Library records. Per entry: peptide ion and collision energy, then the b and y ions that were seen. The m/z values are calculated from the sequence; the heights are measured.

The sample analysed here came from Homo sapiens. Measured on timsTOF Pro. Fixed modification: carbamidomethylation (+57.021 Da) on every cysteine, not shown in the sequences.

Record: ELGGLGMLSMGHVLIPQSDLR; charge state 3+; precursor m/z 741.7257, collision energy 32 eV
243.134 | 45.4 [b2]
288.203 | 44.0 [y2]
300.155 | 38.3 [b3]
357.177 | 56.7 [b4]
358.190 | 100.0 [y6++]
470.261 | 42.6 [b5]
471.274 | 21.3 [y8++]
490.262 | 14.2 [y4]
527.282 | 28.4 [b6]
589.338 | 27.0 [y10++]
592.284 | 42.6 [b12++]
617.849 | 33.3 [y11++]
618.321 | 35.4 [y5]
641.818 | 7.1 [b13++]
658.323 | 7.1 [b7]
683.369 | 36.9 [y12++]
698.360 | 32.6 [b14++]
715.373 | 38.3 [y6]
726.885 | 49.6 [y13++]
754.902 | 42.6 [b15++]
783.427 | 40.4 [y14++]
828.457 | 28.4 [y7]
848.947 | 38.3 [y15++]
858.439 | 36.2 [b9]
877.458 | 93.6 [y16++]
941.541 | 7.1 [y8]
962.511 | 39.7 [y18++]
991.022 | 58.9 [y19++]
1040.610 | 20.6 [y9]
1177.669 | 24.1 [y10]
1365.731 | 17.0 [y12]
1452.763 | 6.4 [y13]
1508.796 | 29.1 [b15]

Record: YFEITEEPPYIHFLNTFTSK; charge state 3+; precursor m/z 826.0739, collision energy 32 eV
311.139 | 100.0 [b2]
335.193 | 29.4 [y3]
440.182 | 62.0 [b3]
553.266 | 15.3 [b4]
654.313 | 33.1 [b5]
697.352 | 33.7 [y6]
734.385 | 22.7 [y12++]
782.912 | 47.9 [y13++]
783.356 | 39.9 [b6]
810.436 | 11.7 [y7]
847.433 | 41.1 [y14++]
911.954 | 28.8 [y15++]
912.399 | 35.6 [b7]
962.478 | 60.7 [y16++]
1019.020 | 23.3 [y17++]
1083.541 | 30.1 [y18++]
1094.563 | 32.5 [y9]
1157.076 | 40.5 [y19++]
1269.567 | 28.2 [b10]
1467.763 | 12.3 [y12]

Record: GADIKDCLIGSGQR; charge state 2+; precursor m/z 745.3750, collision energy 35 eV
244.093 | 46.9 [b3]
357.177 | 49.0 [b4]
485.272 | 41.8 [b5]
504.252 | 100.0 [y5]
600.299 | 30.6 [b6]
617.337 | 25.5 [y6]
730.421 | 39.8 [y7]
760.329 | 18.4 [b7]
873.413 | 10.2 [b8]
890.451 | 18.4 [y8]
986.498 | 38.8 [b9]
1005.478 | 55.1 [y9]
1133.573 | 31.6 [y10]
1315.631 | 9.2 [b13]

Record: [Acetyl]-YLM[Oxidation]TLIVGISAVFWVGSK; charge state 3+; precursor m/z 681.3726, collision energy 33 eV
447.248 | 39.5 [y8++]
490.764 | 30.9 [y9++]
547.306 | 29.6 [y10++]
575.816 | 100.0 [y11++]
576.314 | 24.3 [y5]
681.893 | 48.0 [y13++]
738.435 | 12.5 [y14++]
893.488 | 32.2 [y8]
949.506 | 27.0 [b8]
980.520 | 7.2 [y9]
1062.590 | 23.7 [b9]
1093.604 | 44.1 [y10]
1149.622 | 42.8 [b10]
1150.625 | 21.7 [y11]

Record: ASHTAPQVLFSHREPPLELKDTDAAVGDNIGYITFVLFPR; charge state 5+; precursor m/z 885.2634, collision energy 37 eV
272.172 | 100.0 [y2]
419.240 | 53.3 [y3]
440.258 | 37.1 [y7++]
468.220 | 48.6 [b5]
532.324 | 47.6 [y4]
631.393 | 41.9 [y5]
693.331 | 23.8 [b7]
716.876 | 35.2 [b13++]
778.461 | 21.9 [y6]
792.400 | 29.5 [b8]
829.924 | 93.3 [b15++]
879.509 | 57.1 [y7]
905.484 | 54.3 [b9]
992.593 | 60.0 [y8]
999.513 | 18.1 [b18++]
1139.584 | 26.7 [b11]
1155.656 | 9.5 [y9]
1177.616 | 49.5 [b21++]
1212.678 | 64.7 [y10]
1492.249 | 38.1 [b28++]

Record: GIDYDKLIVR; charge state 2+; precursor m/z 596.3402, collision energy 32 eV
274.187 | 37.5 [y2]
286.140 | 61.9 [b3]
387.271 | 60.0 [y3]
449.203 | 30.6 [b4]
500.355 | 100.0 [y4]
564.230 | 30.6 [b5]
628.450 | 94.4 [y5]
692.325 | 34.4 [b6]
743.477 | 89.4 [y6]
805.409 | 21.3 [b7]
906.541 | 71.9 [y7]
918.493 | 30.0 [b8]
1021.568 | 75.0 [y8]

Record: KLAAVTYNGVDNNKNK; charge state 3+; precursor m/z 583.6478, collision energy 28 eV
261.156 | 45.0 [y2]
366.685 | 100.0 [y6++]
384.261 | 30.8 [b4]
416.220 | 67.0 [y7++]
444.730 | 53.9 [y8++]
483.329 | 20.9 [b5]
584.377 | 40.6 [b6]
617.337 | 42.8 [y5]
732.363 | 58.3 [y6]
747.440 | 54.9 [b7]
888.453 | 67.0 [y8]

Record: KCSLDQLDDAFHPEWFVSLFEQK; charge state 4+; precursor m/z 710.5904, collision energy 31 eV
276.145 | 73.9 [y4++]
423.213 | 8.1 [b7++]
425.737 | 40.6 [y7++]
480.726 | 65.8 [b8++]
489.249 | 18.0 [b4]
551.282 | 35.1 [y4]
604.276 | 18.9 [b5]
664.366 | 38.7 [y5]
705.359 | 35.1 [y11++]
715.822 | 45.9 [b12++]
732.334 | 76.6 [b6]
751.398 | 55.9 [y6]
773.888 | 8.1 [y12++]
828.870 | 100.0 [b14++]
845.419 | 35.1 [b7]
850.467 | 20.7 [y7]
882.941 | 42.3 [y14++]
921.909 | 45.9 [b15++]
940.454 | 8.1 [y15++]
960.445 | 8.1 [b8]
995.444 | 71.2 [b16++]
997.968 | 19.8 [y16++]
1044.978 | 43.2 [b17++]
1054.510 | 18.0 [y17++]
1075.472 | 63.1 [b9]
1088.494 | 47.8 [b18++]
1146.510 | 27.9 [b10]
1218.570 | 32.4 [b20++]
1409.710 | 27.9 [y11]
1430.637 | 9.0 [b12]